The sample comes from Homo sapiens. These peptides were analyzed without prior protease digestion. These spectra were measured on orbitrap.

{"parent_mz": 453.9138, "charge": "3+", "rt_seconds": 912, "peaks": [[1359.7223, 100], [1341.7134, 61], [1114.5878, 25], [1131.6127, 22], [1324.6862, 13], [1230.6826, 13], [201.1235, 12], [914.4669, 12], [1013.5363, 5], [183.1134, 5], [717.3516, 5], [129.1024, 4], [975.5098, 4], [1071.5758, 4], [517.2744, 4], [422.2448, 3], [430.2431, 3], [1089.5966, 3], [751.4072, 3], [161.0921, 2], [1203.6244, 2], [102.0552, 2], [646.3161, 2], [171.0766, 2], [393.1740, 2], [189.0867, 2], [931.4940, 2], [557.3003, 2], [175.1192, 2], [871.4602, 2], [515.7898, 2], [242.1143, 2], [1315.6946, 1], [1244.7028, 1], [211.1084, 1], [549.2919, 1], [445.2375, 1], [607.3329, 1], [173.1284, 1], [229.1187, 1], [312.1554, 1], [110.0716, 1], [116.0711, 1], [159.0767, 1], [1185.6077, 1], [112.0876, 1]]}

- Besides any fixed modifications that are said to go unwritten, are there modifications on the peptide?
  No, none to report.

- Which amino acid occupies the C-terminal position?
  R (arginine).

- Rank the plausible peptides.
  - EVTVYHRRGSR, 0.99

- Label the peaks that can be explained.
  a1 = 102.0552, imm(H) = 110.0716, imm(R-NH3) = 112.0876, y1 = 175.1192, a2 = 201.1235, b2-H2O = 211.1084, b2 = 229.1187, b3-H2O = 312.1554, y8++ = 515.7898, y9-H2O++ = 557.3003, y10-NH3++ = 607.3329, y6-NH3 = 751.4072, y7-NH3 = 914.4669, y7 = 931.4940, y8-NH3 = 1013.5363, y9-NH3 = 1114.5878, y9 = 1131.6127, b10 = 1185.6077, y10 = 1230.6826, parent = 1359.7223
Another precursor seems to contribute: TSAESPASR [z=2] - b2 = 189.0867, y4 = 430.2431, y5 = 517.2744, y6 = 646.3161, y7 = 717.3516